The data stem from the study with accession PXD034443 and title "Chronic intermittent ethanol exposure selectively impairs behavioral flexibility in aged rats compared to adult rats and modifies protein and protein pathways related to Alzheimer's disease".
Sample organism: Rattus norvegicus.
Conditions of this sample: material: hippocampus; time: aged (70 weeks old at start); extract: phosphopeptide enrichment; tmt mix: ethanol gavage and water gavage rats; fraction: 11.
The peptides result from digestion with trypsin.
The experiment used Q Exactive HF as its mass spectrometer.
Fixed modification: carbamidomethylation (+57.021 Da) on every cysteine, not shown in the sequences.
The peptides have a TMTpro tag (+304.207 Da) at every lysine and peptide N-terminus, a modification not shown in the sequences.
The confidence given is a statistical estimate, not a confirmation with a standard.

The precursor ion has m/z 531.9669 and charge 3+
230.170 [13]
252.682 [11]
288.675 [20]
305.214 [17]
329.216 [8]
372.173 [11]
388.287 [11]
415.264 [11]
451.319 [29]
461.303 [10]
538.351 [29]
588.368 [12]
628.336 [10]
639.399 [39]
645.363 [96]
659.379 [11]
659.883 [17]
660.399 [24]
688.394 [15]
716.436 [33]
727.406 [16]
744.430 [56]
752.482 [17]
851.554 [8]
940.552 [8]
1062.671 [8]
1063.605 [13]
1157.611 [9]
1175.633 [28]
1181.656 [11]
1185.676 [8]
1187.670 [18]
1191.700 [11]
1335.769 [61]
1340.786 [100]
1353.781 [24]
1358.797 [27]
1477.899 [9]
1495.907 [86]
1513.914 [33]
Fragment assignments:
b2++: 288.675
intact tag: 305.214
b3++: 372.173
y1: 451.319
y2: 538.351
y3: 639.399
b3-H3PO4: 645.363
b4-H3PO4: 744.430
y4: 752.482
y5: 851.554
Proposed peptide: RDS[+79.9663]VLTSK, probability 99%
Modified residues: phosphorylation on S3; Theoretical neutral mass: 1592.8784 Da; Intensity explained: 33%; Bonds covered: 6 of 7; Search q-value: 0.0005